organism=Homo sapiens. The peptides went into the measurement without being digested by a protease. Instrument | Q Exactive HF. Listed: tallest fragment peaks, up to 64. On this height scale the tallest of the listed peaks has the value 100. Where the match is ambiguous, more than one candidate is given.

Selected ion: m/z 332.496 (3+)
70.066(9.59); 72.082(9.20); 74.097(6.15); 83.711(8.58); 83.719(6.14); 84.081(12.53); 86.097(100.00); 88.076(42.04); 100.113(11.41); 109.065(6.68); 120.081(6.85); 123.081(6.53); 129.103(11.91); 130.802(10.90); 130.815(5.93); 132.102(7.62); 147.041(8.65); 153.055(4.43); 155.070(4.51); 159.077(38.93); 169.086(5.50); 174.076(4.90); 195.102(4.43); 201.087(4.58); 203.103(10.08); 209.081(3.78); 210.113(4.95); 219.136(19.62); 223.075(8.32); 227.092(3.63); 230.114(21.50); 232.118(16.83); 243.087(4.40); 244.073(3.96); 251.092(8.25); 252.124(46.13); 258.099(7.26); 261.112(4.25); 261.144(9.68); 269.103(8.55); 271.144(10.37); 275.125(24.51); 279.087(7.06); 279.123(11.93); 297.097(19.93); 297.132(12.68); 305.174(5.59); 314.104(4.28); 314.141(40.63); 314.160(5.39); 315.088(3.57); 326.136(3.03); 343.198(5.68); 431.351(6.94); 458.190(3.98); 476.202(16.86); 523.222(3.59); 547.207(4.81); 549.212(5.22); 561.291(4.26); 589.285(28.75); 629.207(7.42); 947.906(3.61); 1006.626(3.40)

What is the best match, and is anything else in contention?
HHSNLIAGM[Oxidation] (fairly confident, 95%)

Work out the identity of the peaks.
86.097  Imm-L/I
159.077  y2-CH4SO
223.075  y2
230.114  y3-CH4SO
275.125  b2
343.198  y4-CH4SO
458.190  b4-H2O
476.202  b4
561.291  a5
589.285  b5

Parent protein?
Long-chain-fatty-acid--CoA ligase 4 (ACSL4, O60488), residues 291 to 299.

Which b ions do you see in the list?
b2, b4 and b5.

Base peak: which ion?
The ion Imm-L/I gives the peak at m/z 86.097; it corresponds to the immonium ion of leucine or isoleucine.

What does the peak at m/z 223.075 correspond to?
m/z 223.075 is assigned as y2, that is, the last 2 residues (GM), charge 1+.